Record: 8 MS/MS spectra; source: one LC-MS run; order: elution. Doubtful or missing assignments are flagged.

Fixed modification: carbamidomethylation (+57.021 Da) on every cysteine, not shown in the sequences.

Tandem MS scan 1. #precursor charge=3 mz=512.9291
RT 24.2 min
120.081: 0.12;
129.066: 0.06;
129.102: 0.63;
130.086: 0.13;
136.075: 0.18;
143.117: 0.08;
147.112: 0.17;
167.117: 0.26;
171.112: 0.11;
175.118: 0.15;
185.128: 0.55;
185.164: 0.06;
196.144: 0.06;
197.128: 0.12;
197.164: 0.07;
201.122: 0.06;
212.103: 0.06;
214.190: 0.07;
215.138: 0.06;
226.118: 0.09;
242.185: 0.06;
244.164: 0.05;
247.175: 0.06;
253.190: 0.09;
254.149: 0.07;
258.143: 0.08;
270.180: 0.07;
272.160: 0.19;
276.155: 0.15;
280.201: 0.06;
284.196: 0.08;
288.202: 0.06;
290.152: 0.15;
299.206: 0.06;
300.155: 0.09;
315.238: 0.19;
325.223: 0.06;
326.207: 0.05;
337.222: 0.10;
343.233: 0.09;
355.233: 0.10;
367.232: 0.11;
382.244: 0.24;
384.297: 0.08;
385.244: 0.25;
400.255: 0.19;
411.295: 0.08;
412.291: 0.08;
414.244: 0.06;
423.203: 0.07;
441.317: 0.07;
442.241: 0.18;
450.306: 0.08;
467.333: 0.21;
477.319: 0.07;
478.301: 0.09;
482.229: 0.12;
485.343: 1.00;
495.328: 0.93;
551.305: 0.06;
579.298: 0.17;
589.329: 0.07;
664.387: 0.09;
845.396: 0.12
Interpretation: RN[+0.9840]GLHLPQDTQEK
Estimated probability: 40%
Observed mass: 1535.765 Da
Peak assignments:
129.102: y1-H2O
442.241: b4
579.298: b5
147.112: y1
276.155: y2
290.152: b5^2
130.086: y1-NH3
845.396: y7
258.143: y2-H2O
423.203: y7^2
551.305: a5
414.244: a4

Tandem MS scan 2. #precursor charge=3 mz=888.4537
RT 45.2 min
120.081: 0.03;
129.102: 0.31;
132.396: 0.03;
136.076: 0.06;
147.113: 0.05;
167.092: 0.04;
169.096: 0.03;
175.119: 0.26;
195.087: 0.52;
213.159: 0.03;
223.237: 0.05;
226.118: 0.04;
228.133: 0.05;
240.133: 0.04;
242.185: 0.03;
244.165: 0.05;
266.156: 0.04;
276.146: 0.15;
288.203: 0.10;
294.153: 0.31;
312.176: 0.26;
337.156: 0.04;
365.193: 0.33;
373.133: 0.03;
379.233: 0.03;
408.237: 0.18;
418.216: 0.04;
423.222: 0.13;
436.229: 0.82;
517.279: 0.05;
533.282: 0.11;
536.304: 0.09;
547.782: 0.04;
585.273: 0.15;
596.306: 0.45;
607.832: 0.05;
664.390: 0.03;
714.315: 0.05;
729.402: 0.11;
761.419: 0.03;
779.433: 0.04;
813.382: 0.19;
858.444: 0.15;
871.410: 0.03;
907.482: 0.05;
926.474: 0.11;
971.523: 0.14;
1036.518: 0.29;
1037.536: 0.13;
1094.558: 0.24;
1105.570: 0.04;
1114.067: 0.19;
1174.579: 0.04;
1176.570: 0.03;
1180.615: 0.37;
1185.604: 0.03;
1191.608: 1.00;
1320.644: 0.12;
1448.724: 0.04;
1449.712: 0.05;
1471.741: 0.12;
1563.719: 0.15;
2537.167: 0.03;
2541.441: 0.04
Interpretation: HGVAAPPVELKDQEPPAIVESGEHR with an M+1 precursor
Estimated probability: 99%
Theoretical neutral mass: 2661.3511 Da; Bonds covered: 19 of 24; Observed mass: 2662.339 Da (M+1 peak)
Peak assignments:
1191.608: y11
436.229: b5
195.087: b2
596.306: y11^2
365.193: b4
294.153: b3
312.176: y2
175.119: y1
1094.558: y10
813.382: y7
1114.067: y20^2
408.237: a5
585.273: y5
858.444: b9
276.146: b3-H2O
1563.719: y14
971.523: b10
423.222: int PPVE
1471.741: b14
1320.644: y12
729.402: b8
926.474: y8
533.282: b6
536.304: int PPVEL
714.315: y6
607.832: b12^2
228.133: int GVA
1174.579: y11-NH3
547.782: y10^2
1105.570: y20-NH3^2
167.092: a2
266.156: a3
1448.724: y13
240.133: int AAP
418.216: b5-H2O
242.185: int LK
379.233: int PPAI
373.133: int DQE
213.159: int IV
169.096: int AP

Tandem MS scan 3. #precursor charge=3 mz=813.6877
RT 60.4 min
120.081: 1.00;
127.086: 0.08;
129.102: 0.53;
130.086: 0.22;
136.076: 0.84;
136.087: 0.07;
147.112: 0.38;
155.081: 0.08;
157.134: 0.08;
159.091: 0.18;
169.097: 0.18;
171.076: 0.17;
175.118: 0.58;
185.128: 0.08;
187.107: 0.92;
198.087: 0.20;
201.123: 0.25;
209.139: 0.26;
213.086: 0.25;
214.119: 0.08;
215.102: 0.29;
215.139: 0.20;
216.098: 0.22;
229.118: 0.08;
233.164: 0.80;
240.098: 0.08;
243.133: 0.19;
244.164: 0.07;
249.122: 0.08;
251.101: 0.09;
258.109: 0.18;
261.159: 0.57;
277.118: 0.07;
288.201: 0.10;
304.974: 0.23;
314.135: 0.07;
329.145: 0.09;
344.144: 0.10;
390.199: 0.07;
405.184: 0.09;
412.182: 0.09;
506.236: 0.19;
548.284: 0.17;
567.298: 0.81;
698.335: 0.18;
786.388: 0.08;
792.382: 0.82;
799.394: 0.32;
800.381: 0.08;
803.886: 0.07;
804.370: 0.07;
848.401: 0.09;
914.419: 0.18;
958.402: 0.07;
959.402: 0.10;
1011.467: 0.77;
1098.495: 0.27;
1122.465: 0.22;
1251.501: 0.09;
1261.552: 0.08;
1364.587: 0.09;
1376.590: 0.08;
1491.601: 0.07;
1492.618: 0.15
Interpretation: DVNTFEQIDDYSPDTMPAHSR with an M+1 precursor
Estimated probability: 99%
Theoretical neutral mass: 2437.0492 Da; Bonds covered: 12 of 20; Observed mass: 2438.041 Da (M+1 peak)
Peak assignments:
120.081: imm(F)
187.107: a2
136.076: imm(Y)
567.298: y5
1011.467: y9
175.118: y1
799.394: y7
215.102: b2
1098.495: y10
201.123: int ID-CO
213.086: int PD
216.098: int NT
198.087: int NT-H2O
506.236: y9^2
914.419: y8
258.109: int EQ
698.335: y6
169.097: int PA
344.144: int IDD
251.101: int YS
329.145: b3
412.182: b4-H2O
240.098: int EQ-H2O
1376.590: y12
229.118: int ID
1261.552: y11
214.119: int VN
249.122: int TF
1491.601: y13
314.135: int PDT
277.118: int FE

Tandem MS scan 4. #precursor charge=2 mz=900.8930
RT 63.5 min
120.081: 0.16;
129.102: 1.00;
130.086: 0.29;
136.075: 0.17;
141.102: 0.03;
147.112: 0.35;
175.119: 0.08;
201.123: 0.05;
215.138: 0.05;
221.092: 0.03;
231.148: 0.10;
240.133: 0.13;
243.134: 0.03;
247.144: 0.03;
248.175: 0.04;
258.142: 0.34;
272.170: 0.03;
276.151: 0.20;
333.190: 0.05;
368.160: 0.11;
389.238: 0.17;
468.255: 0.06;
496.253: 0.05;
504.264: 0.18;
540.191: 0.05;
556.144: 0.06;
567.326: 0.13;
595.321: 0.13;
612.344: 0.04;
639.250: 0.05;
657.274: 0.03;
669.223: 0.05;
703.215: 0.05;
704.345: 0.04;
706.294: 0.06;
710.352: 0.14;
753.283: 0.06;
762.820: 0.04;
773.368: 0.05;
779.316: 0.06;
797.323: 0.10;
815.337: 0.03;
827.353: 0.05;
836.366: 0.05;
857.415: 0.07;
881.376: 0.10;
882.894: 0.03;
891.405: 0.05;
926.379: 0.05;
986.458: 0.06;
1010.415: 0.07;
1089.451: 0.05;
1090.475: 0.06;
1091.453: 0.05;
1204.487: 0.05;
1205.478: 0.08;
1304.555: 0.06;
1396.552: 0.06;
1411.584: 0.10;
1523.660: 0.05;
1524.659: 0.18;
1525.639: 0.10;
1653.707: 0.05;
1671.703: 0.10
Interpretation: KFGYVDFESAEDLEK and an aluminium ion in place of three protons (+23.958 Da), position not fixed by the fragments
Estimated probability: 90%
Observed mass: 1799.771 Da
Peak assignments:
129.102: y1-H2O
147.112: y1
258.142: y2-H2O
130.086: y1-NH3
276.151: y2
504.264: y4
136.075: imm(Y)
389.238: y3
120.081: imm(F)
710.352: b6
595.321: b5
567.326: a5
368.160: int FGY
1525.639: b13
857.415: b7
1010.415: b8
468.255: a4
496.253: b4
333.190: b3
215.138: int LE-CO
773.368: y7-H2O
704.345: y6
248.175: a2
243.134: int LE
221.092: int GY

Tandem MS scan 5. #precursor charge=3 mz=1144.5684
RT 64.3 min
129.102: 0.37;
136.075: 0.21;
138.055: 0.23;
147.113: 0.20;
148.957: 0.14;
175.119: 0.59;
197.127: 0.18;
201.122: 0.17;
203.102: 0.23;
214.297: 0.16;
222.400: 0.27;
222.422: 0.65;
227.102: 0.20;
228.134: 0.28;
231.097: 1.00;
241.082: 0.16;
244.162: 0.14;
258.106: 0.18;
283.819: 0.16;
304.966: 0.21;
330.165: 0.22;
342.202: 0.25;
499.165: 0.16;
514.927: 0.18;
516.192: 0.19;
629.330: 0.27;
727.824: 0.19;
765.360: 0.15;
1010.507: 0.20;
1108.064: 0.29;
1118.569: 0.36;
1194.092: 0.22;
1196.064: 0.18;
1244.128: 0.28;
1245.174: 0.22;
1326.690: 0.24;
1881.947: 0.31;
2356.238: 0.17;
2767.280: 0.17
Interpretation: TEVQEEEVVATPVHPTDLEAHGTLFAPGQATR with an M+2 precursor
Estimated probability: 90%
Theoretical neutral mass: 3428.6848 Da; Bonds covered: 7 of 31; Observed mass: 3430.683 Da (M+2 peak)
Peak assignments:
231.097: b2
175.119: y1
1881.947: y18
1108.064: y21^2
629.330: y6
1326.690: y13
203.102: a2
330.165: b3
516.192: int QEEE

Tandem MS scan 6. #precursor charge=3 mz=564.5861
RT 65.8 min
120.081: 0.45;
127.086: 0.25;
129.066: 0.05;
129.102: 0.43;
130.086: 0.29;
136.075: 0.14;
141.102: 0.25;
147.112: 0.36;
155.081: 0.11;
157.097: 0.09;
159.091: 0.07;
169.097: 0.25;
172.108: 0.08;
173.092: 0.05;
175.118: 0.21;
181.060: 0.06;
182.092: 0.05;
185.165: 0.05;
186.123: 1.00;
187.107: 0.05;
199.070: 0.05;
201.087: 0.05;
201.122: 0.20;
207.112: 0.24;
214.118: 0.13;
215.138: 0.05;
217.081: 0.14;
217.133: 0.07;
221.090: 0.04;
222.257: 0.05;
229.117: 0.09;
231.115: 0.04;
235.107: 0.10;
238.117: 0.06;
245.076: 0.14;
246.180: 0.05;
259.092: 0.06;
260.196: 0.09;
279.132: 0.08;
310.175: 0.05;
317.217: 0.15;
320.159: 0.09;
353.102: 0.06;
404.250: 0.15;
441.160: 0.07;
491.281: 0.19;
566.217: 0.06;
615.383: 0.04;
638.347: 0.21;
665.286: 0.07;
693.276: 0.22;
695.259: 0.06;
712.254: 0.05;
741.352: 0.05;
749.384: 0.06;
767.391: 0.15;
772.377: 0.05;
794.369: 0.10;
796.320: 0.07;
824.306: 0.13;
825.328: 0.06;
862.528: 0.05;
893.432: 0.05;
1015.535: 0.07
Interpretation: NVQAEEMVEFSSGLK plus an aluminium ion in place of three protons (+23.958 Da), site not determined
Estimated probability: 90%
Observed mass: 1690.736 Da
Peak assignments:
186.123: a2
120.081: imm(F)
129.102: y1-H2O
147.112: y1
130.086: y1-NH3
207.112: int FS-CO
638.347: y6
201.122: int VE-CO
491.281: y5
767.391: y7
404.250: y4
317.217: y3
214.118: b2
235.107: int FS
260.196: y2
229.117: int VE
353.102: int QAE[+23.9581]
749.384: y7-H2O
566.217: b5
695.259: b6
231.115: int MV

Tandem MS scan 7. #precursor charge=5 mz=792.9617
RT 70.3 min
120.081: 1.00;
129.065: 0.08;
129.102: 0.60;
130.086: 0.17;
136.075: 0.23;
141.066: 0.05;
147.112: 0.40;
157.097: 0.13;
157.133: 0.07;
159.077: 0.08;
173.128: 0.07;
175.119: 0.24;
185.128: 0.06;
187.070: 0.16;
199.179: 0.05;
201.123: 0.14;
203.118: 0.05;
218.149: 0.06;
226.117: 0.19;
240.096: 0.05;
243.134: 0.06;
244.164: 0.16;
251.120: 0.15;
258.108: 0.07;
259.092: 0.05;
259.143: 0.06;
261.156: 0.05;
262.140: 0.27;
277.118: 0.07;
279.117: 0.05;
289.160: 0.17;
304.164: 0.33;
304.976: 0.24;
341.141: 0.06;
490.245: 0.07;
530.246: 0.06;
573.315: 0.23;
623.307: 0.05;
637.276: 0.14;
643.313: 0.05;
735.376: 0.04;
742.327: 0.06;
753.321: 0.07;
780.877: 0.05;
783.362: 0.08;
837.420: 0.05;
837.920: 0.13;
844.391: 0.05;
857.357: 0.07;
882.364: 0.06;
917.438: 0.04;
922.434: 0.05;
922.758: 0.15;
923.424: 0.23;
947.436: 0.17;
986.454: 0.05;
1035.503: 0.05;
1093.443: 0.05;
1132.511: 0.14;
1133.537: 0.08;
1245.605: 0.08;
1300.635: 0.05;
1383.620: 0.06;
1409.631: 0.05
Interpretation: GVFMAGEEDGSLPQDHSSESPQLDTVLFKDHDIDDK with an M+2 precursor
Estimated probability: 90%
Theoretical neutral mass: 3957.7851 Da; Bonds covered: 12 of 35; Observed mass: 3959.772 Da (M+2 peak)
Peak assignments:
120.081: imm(F)
129.102: a2
147.112: y1
304.164: b3
262.140: y2
226.117: int PQ
130.086: y1-NH3
187.070: int GE
922.758: y24^3
251.120: int FM-CO
201.123: int SL
1132.511: y9
157.097: b2
837.920: y14^2 isotope
1245.605: y10
129.065: int AG
159.077: int GE-CO
173.128: int SL-CO
258.108: int AGE
490.245: y4
857.357: y7
742.327: y6
341.141: int PQD
1383.620: y24^2
261.156: int LF
623.307: y10^2
279.117: int FM
780.877: y13^2
259.092: int EE
240.096: int AGE-H2O
837.420: y14^2

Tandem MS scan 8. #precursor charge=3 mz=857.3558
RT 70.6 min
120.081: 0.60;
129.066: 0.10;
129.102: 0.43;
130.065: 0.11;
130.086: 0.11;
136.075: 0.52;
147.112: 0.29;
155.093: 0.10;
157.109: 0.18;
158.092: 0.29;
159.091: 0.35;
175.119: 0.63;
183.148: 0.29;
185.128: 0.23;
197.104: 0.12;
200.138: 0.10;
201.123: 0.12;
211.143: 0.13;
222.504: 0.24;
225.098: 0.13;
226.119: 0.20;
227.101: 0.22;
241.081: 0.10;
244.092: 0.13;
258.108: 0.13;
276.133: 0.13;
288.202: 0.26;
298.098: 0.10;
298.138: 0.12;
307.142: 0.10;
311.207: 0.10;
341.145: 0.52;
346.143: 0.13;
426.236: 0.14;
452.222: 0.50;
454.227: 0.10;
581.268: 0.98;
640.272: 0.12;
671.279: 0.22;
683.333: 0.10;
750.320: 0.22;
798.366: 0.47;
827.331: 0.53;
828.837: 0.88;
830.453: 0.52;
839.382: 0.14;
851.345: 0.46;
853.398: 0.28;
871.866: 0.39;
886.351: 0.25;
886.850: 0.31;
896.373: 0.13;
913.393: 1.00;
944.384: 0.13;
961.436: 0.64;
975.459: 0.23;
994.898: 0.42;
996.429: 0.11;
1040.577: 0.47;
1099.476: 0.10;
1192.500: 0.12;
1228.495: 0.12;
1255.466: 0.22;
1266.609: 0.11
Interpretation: RGPWWDDWERDQDMDEGYGR with an M+1 precursor
Estimated probability: 99%
Theoretical neutral mass: 2568.0513 Da; Bonds covered: 10 of 19; Observed mass: 2569.046 Da (M+1 peak)
Peak assignments:
913.393: b7
581.268: y5
828.837: y13^2
175.119: y1
827.331: y7
136.075: imm(Y)
452.222: y4
798.366: b6
851.345: precursor-NH3^3
994.898: b15^2
871.866: b13^2
159.091: imm(W)
886.850: y14^2 isotope
158.092: y1-NH3
886.351: y14^2
750.320: b11^2
671.279: y11^2
157.109: y1-H2O
244.092: int DQ
896.373: b7-NH3
197.104: b2-NH3
1099.476: b8
683.333: b5

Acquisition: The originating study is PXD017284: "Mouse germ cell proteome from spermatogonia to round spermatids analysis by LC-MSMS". Taxonomy: Mus musculus. Experimental condition: material: male germ cells; fraction: fraction 1. The digest was prepared with trypsin. MS instrument: Q Exactive HF | fragmentation: HCD.